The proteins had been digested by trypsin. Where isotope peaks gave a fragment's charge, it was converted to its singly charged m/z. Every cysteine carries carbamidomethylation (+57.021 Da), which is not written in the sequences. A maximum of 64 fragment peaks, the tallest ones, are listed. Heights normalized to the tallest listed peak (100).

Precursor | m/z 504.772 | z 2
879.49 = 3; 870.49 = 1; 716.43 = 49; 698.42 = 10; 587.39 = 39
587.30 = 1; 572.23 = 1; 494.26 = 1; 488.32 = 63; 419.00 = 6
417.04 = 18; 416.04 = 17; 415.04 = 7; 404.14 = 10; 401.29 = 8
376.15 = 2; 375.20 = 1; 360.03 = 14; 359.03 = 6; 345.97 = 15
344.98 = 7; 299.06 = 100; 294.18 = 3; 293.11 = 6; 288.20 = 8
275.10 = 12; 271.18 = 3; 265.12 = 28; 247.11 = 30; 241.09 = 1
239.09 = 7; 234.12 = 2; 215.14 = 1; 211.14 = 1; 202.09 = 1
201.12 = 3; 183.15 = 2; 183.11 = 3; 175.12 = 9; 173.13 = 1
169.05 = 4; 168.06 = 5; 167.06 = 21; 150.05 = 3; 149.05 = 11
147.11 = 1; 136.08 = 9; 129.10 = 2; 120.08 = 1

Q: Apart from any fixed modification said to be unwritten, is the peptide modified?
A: Modifications to report: none.

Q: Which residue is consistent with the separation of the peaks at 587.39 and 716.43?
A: The residue mass of glutamate (E) is 129.04, which matches the gap of 129.04.

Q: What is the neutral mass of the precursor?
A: Computed: 1007.529 Da. Method: (m/z − 1.00728) × 2.

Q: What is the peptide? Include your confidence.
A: EYEVSLIR
Confidence in the match: 99%

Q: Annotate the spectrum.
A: 136.08 immonium Y, 173.13 int. SL-CO, 175.12 y1, 183.11 int. SL-H2O, 201.12 int. SL, 265.12 a2, 271.18 y2-NH3, 275.10 b2-H2O, 288.20 y2, 293.11 b2, 401.29 y3, 404.14 b3-H2O, 488.32 y4, 587.39 y5, 698.42 y6-H2O, 716.43 y6, 879.49 y7

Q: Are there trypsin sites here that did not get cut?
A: No site was missed.